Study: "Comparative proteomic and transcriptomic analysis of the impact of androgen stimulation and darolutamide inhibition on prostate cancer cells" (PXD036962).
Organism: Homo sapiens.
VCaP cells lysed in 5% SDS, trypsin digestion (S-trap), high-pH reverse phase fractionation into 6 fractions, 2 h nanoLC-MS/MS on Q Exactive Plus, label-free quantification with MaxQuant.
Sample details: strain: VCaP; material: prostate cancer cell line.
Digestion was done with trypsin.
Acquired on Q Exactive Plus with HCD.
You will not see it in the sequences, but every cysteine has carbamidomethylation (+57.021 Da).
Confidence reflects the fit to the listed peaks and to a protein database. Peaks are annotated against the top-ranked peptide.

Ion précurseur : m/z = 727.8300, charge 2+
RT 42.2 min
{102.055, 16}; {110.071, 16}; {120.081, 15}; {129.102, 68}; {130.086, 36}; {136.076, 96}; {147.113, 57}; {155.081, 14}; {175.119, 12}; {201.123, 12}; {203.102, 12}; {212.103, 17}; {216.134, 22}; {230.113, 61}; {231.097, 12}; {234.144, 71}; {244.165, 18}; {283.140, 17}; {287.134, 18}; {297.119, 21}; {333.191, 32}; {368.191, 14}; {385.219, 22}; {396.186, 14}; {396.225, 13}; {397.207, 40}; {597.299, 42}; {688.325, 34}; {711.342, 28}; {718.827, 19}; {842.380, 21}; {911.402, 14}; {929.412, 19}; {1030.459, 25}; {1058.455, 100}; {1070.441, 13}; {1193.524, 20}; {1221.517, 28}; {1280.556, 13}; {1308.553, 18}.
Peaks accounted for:
102.06  Imm-E
129.10  y1-H2O
130.09  y1-NH3
136.08  Imm-Y
147.11  y1
201.12  a2
216.13  y2-H2O
234.14  y2
368.19  b3-NH3
385.22  b3
397.21  y3
597.30  b5
711.34  b6
718.83  precursor-H2O^2+
842.38  b7
911.40  b8-H2O
929.41  b8
1030.46  a9
1058.46  b9
1070.44  y9
1193.52  a10
1221.52  b10
1280.56  a11
1308.55  b11
Assignment: (fo)-SIRPDNMSEYSK
Reliability: 0.75
Precursor neutral mass: 1453.645 Da